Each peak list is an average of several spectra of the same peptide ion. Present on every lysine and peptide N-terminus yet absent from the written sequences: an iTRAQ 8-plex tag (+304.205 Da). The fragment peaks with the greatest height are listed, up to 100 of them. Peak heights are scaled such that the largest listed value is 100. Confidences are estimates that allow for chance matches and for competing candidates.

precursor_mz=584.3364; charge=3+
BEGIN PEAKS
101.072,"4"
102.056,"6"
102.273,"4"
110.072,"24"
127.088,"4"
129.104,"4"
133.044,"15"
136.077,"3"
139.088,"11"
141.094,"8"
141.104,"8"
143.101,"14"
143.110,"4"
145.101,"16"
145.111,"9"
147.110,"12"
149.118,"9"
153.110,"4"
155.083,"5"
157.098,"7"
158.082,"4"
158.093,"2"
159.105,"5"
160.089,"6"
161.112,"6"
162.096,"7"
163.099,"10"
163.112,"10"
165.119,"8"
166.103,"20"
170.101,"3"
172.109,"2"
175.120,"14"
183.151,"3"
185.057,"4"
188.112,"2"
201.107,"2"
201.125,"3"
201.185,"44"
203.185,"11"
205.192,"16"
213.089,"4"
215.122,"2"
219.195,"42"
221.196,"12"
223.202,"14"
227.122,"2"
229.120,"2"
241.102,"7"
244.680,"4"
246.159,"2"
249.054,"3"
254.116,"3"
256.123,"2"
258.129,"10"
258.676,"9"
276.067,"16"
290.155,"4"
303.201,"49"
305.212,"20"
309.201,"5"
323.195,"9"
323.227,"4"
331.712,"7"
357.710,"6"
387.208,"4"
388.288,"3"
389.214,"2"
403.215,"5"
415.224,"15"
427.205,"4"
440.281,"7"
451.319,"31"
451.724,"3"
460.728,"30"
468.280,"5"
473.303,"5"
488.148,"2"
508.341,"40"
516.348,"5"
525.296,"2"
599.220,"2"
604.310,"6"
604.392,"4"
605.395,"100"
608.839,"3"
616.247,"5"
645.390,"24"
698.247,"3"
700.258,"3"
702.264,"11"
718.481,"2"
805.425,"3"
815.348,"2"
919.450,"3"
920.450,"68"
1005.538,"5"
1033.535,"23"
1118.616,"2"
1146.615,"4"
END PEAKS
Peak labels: y1 451.319; y2 508.341; y3 605.395; y3²⁺ 303.201; y4 718.481; b4 805.425; b4²⁺ 403.215; b6 1033.535; b7 1146.615; y2-NH3²⁺ 246.159; a6 1005.538; a7 1118.616; Imm-E 102.056; Imm-H 110.072; Imm-Y 136.077; intact tag 305.212
Sequence: EAHYEVLPGK [almost certain, 98%]
Mods: only the fixed ones | Formula: C66[13C]14H127N19[15N]2O22 | Stretches of unproven order: E1-Y4, E5-V6

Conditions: The material is from Escherichia coli. Dissociation method: HCD.